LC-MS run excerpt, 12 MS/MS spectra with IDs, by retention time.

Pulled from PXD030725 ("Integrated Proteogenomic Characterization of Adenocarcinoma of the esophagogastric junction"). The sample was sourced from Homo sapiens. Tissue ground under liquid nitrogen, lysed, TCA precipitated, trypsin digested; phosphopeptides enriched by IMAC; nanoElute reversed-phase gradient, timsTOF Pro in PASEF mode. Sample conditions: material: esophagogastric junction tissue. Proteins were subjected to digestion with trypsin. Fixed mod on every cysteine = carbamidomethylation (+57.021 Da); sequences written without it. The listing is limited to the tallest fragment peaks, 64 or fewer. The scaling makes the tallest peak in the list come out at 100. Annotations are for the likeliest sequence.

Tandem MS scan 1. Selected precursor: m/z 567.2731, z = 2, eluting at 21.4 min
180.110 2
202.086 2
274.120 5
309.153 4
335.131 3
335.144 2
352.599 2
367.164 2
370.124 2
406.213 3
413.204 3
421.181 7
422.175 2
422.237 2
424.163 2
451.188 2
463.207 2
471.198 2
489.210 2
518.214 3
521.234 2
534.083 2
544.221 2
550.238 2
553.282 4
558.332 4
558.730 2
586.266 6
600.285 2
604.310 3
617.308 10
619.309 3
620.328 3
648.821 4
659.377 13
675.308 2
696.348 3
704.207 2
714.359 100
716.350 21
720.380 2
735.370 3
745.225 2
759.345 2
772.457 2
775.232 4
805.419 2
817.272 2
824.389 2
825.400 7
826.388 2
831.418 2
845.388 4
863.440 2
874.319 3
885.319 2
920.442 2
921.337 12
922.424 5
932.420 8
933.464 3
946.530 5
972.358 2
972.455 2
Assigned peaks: 421.181 y3; 617.308 y5; 309.153 y5 2+; 714.359 y6; 600.285 y5-NH3; 825.400 y7-NH3; 413.204 y7-NH3 2+; 972.455 y8-NH3; 274.120 b3-H2O; 696.348 b7-NH3; 422.237 int(QPPV); 471.198 int(PVCN)
Best hit: GSFQPPVCNK
Posterior probability: 90%
Formula: C49H76N14O15S | Cleavages seen: 3 of 9 | Protein: 3-hydroxyanthranilate 3,4-dioxygenase (HAAO, P46952) | Location: 16-25 | Protein's organism: Homo sapiens | Neutral mass: 1132.532 Da

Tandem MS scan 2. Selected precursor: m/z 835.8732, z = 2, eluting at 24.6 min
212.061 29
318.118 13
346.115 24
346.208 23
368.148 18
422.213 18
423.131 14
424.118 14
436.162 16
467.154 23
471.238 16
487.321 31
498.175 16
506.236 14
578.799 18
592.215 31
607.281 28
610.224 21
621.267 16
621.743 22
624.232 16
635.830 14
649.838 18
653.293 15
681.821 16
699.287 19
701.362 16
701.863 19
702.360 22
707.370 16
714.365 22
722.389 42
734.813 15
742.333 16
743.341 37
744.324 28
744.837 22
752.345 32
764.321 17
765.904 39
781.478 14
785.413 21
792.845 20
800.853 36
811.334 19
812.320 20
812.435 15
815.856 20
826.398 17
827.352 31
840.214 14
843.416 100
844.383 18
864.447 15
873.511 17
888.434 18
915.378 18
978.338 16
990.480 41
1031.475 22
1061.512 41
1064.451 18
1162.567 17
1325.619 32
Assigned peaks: 346.208 y3; 506.236 y4; 607.281 y5; 843.416 y7; 422.213 y7 2+; 990.480 y8; 1061.512 y9; 1162.567 y10; 1325.619 y11; 743.341 y12 2+; 346.115 b3; 610.224 b5; 1064.451 b9; 734.813 y12-NH3 2+; 592.215 b5-H2O; 318.118 a3; 827.352 precursor-NH3 2+
Best hit: ANCYTAFHVTCAQK
Posterior probability: 99%
Formula: C71H107N21O22S2 | Cleavages seen: 9 of 13 | Protein: Bromodomain-containing protein 1 (BRD1, O95696) | Location: 344-357 | Protein's organism: Homo sapiens | Neutral mass: 1669.732 Da

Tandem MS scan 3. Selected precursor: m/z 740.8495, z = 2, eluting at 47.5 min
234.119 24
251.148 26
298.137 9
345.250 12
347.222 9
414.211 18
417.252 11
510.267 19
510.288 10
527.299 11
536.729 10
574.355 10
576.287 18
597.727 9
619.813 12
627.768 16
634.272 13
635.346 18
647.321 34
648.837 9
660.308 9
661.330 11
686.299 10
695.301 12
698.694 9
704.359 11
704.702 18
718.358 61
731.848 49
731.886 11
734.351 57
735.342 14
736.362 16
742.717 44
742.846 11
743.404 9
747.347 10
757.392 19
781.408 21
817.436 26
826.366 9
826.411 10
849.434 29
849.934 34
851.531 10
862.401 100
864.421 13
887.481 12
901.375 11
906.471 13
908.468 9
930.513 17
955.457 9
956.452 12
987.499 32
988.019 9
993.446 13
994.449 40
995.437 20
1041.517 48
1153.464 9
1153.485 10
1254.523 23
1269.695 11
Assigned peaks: 417.252 y3; 734.351 y6; 862.401 y7; 993.446 y8; 1153.485 y9; 1254.523 y10; 627.768 y10 2+; 747.347 b6; 660.308 y5-NH3; 731.848 precursor-H2O 2+
Best hit: ILTCMQGMEEIR
Posterior probability: 99%
Formula: C60H105N17O20S3 | Cleavages seen: 6 of 11 | Protein: E3 ubiquitin-protein ligase UBR1 (UBR1, Q8IWV7) | Location: 508-519 | Protein's organism: Homo sapiens | Neutral mass: 1479.684 Da

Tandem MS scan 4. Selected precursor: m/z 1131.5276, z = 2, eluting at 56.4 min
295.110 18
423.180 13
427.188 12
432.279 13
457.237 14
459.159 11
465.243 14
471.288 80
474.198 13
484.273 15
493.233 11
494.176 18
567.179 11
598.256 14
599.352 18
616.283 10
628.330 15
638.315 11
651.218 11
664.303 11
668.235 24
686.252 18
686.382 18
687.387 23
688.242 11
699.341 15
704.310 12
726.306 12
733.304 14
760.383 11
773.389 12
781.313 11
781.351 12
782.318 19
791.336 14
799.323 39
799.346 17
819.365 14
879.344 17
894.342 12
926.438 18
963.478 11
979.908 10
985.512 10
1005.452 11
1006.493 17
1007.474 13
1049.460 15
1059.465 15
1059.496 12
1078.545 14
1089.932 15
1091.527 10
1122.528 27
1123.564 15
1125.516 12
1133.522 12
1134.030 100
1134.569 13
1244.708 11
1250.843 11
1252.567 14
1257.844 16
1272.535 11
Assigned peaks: 471.288 y4; 599.352 y5; 686.382 y6; 1006.493 y18 2+; 686.252 b6; 799.323 b7; 1059.496 b9; 567.179 b5-H2O; 668.235 b6-H2O; 781.313 b7-H2O; 1122.528 precursor-H2O 2+
Best hit: YSSCSTIFLDDSTVSQPNLK
Posterior probability: 90%
Formula: C97H152N24O36S | Cleavages seen: 7 of 19 | Protein: Cyclin-Y (CCNY, Q8ND76) | Location: 98-117 | Protein's organism: Homo sapiens | Neutral mass: 2261.041 Da

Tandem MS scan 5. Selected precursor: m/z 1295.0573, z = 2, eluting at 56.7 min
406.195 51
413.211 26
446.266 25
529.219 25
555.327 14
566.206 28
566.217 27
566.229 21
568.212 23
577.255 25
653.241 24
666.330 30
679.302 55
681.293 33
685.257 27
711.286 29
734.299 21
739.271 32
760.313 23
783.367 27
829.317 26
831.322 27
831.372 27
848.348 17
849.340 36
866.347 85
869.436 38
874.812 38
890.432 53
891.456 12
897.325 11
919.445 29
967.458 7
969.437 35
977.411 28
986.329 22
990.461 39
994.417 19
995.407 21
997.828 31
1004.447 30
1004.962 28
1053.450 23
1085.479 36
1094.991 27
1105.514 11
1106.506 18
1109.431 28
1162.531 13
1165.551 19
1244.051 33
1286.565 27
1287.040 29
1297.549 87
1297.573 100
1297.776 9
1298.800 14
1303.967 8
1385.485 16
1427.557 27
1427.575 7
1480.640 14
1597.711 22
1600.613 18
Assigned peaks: 566.217 y4; 679.302 y5; 1105.514 y9; 1162.531 y10; 1480.640 y13; 1004.447 y18 2+; 653.241 b6; 866.347 b8; 994.417 b9; 1109.431 b10; 1427.575 b13; 848.348 b8-H2O; 849.340 b8-NH3; 1286.565 precursor-NH3 2+; 413.211 int(ANVQ)
Best hit: EDSSYANVQDGFNGDTPLICACR
Posterior probability: 90%
Formula: C106H161N31O41S2 | Cleavages seen: 9 of 22 | Protein: Ankyrin repeat domain-containing protein 22 (ANKRD22, Q5VYY1) | Location: 27-49 | Protein's organism: Homo sapiens | Neutral mass: 2588.100 Da

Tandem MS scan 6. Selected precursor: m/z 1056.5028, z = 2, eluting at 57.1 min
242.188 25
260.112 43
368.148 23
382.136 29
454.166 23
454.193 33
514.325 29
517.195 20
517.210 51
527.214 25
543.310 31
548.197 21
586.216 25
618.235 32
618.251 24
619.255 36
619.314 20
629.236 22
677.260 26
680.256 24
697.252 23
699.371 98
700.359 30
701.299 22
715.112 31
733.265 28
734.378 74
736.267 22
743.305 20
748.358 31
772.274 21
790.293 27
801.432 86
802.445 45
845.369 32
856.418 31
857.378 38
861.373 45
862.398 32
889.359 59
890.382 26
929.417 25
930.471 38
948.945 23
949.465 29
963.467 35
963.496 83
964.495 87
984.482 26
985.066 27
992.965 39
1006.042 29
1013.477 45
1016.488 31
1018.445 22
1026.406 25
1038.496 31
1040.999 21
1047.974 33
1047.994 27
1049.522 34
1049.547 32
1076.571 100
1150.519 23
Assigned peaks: 699.371 y6; 963.496 y8; 1076.571 y9; 948.945 y16 2+; 984.482 y17 2+; 517.210 b5; 733.265 b7; 790.293 b8; 889.359 b9; 772.274 b8-H2O; 1018.445 b10-H2O; 1047.994 precursor-NH3 2+; 964.495 y8 iso1
Best hit: SGAWDESGVFIYTTSNHIK
Posterior probability: 99%
Formula: C95H138N24O31 | Cleavages seen: 9 of 18 | Protein: Coatomer subunit alpha (COPA, P53621) | Location: 532-550 | Protein's organism: Homo sapiens | Neutral mass: 2110.991 Da

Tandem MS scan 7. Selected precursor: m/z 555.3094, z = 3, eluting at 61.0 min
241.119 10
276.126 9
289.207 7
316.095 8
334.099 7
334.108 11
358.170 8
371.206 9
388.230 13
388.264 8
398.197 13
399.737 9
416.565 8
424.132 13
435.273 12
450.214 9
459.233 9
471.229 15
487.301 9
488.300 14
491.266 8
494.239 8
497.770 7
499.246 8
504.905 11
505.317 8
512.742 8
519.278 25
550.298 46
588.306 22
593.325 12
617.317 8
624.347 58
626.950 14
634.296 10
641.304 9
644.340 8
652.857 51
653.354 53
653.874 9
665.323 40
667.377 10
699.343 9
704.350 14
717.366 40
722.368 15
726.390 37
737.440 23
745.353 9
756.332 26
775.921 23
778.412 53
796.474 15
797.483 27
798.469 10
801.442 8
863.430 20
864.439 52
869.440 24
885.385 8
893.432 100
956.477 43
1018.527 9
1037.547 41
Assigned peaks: 487.301 y4; 737.440 y6; 1037.547 y9; 519.278 y9 2+; 652.857 y12 2+; 726.390 y13 2+; 775.921 y14 2+; 644.340 y12-NH3 2+; 494.239 int(DQLH); 653.354 y12 2+ iso1
Best hit: LVFGPLGDQLHAQLR
Posterior probability: 99%
Formula: C76H122N22O20 | Cleavages seen: 6 of 14 | Protein: ETS-related transcription factor Elf-3 (ELF3, P78545) | Location: 112-126 | Protein's organism: Homo sapiens | Neutral mass: 1662.906 Da
Looks chimeric with: SMDIDDFIR/2 at m/z 556.26, with 334.108 b3; 435.273 y3; 550.298 y4; 665.323 y5; 778.412 y6; 893.432 y7

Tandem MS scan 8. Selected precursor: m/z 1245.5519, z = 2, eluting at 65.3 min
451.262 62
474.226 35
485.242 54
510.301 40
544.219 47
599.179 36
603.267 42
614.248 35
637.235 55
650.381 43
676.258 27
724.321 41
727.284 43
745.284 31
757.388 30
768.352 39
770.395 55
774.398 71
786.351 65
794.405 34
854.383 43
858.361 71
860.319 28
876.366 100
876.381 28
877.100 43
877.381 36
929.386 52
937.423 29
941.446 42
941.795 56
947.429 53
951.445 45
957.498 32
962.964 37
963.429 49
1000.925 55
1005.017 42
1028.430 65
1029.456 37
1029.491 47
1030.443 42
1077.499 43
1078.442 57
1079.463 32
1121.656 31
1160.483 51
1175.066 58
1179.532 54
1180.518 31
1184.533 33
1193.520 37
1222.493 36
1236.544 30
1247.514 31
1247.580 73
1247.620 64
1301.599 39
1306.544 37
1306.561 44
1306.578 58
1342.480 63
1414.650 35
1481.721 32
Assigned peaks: 451.262 y3; 854.383 y6; 1028.430 y8; 1184.533 y10; 676.258 b6; 876.381 b8; 947.429 b9; 1078.442 b10; 1306.561 b12; 745.284 b7-H2O; 858.361 b8-H2O; 929.386 b9-H2O; 1160.483 b11-NH3; 1236.544 precursor-H2O 2+
Best hit: AQETMDSLAMVEGVSSCQDLYR
Posterior probability: 90%
Formula: C101H164N28O39S3 | Cleavages seen: 8 of 21 | Protein: Dynein axonemal assembly factor 5 (DNAAF5, Q86Y56) | Location: 539-560 | Protein's organism: Homo sapiens | Neutral mass: 2489.089 Da

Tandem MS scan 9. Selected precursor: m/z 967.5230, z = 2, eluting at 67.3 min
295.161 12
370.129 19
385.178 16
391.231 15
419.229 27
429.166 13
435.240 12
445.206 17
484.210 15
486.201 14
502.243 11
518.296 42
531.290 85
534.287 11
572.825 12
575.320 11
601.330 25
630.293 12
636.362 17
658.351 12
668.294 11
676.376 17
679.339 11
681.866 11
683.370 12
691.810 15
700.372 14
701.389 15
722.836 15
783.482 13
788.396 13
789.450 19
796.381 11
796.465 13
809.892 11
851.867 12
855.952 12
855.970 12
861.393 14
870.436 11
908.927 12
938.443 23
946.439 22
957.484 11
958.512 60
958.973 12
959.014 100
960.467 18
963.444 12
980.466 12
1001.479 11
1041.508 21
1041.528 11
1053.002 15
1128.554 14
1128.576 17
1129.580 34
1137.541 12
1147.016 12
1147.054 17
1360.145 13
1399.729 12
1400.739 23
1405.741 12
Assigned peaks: 531.290 y4; 701.389 y6; 1041.528 y9; 1128.576 y10; 1399.729 y13; 700.372 y13 2+; 636.362 b6; 419.229 b4-NH3; 518.296 b5-NH3; 676.376 b7-NH3; 789.450 b8-NH3; 958.512 precursor-H2O 2+; 959.014 precursor-NH3 2+
Best hit: QPPLVTGISPNEGIPWTK
Posterior probability: 90%
Formula: C89H140N22O26 | Cleavages seen: 6 of 17 | Protein: Exocyst complex component 2 (EXOC2, Q96KP1) | Location: 6-23 | Protein's organism: Homo sapiens | Neutral mass: 1933.031 Da

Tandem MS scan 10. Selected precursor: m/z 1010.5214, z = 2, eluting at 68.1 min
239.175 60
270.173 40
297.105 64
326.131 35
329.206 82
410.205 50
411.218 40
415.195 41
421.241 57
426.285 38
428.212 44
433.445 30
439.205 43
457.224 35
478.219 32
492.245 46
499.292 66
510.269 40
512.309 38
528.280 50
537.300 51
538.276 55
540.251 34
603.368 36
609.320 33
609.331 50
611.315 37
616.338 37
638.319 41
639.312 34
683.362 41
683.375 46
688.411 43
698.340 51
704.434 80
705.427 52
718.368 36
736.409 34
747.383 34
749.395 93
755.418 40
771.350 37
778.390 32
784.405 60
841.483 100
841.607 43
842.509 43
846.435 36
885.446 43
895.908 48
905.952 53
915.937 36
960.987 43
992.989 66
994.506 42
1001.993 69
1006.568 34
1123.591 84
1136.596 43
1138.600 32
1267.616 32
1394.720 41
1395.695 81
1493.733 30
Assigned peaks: 704.434 y6; 841.483 y7; 1493.733 y13; 747.383 y13 2+; 960.987 y17 2+; 683.375 b7; 885.446 b9; 609.320 b6-NH3; 736.409 b8-H2O; 1001.993 precursor-NH3 2+
Best hit: VLNEAVGAMMYHTITLTR
Posterior probability: 90%
Formula: C88H146N24O26S2 | Cleavages seen: 6 of 17 | Protein: C-terminal-binding protein 2 (CTBP2, P56545) | Location: 72-89 | Protein's organism: Homo sapiens | Neutral mass: 2019.028 Da

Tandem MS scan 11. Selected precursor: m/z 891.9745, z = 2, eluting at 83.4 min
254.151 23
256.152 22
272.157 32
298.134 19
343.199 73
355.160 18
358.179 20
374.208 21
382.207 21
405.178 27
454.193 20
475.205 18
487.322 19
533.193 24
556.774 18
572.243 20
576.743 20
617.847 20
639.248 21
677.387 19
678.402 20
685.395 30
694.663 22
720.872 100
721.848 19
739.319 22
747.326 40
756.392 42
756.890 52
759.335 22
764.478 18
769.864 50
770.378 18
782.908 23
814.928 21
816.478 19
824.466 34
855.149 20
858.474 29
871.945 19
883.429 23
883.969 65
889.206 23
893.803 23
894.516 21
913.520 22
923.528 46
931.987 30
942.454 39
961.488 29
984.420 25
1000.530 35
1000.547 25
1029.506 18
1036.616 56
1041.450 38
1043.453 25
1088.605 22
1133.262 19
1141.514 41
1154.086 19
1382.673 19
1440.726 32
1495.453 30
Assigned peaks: 677.387 y6; 824.466 y7; 923.528 y8; 1036.616 y9; 747.326 b6; 454.193 b4-NH3; 942.454 b8-NH3
Best hit: LDNQFELVFVVGFQK
Posterior probability: 90%
Formula: C85H127N19O23 | Cleavages seen: 4 of 14 | Protein: Signal recognition particle receptor subunit alpha (SRPRA, P08240) | Location: 58-72 | Protein's organism: Homo sapiens | Neutral mass: 1781.934 Da

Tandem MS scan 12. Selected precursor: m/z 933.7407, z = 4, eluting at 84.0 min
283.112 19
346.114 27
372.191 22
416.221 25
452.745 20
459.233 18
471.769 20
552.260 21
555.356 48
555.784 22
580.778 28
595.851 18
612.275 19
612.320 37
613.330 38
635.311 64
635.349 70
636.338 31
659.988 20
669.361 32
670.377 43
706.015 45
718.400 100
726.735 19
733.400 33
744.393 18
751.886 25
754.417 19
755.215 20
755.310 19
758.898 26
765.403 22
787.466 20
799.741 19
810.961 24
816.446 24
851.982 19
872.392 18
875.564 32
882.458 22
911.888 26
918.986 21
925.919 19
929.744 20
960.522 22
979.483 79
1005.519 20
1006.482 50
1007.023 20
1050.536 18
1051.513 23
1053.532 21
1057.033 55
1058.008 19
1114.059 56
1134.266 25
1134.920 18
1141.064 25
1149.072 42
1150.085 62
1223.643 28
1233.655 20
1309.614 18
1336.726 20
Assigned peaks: 733.400 y6; 960.522 y8; 1006.482 y18 2+; 1057.033 y19 2+; 1149.072 y21 2+; 1134.266 y32 3+; 1223.643 b12; 612.320 b12 2+; 1336.726 b13; 718.400 b14 2+; 744.393 b21 3+; 471.769 y8-H2O 2+; 552.260 y9-NH3 2+; 580.778 y10-NH3 2+; 851.982 b17-H2O 2+; 1233.655 b24-H2O 2+
Best hit: AFLTGPHISLADLVAITELMHPVGAGCQVFEGRPK
Posterior probability: 90%
Formula: C168H267N45O47S2 | Cleavages seen: 9 of 34 | Protein: Glutathione S-transferase theta-1 (GSTT1, P30711) | Location: 156-190 | Protein's organism: Homo sapiens | Neutral mass: 3730.934 Da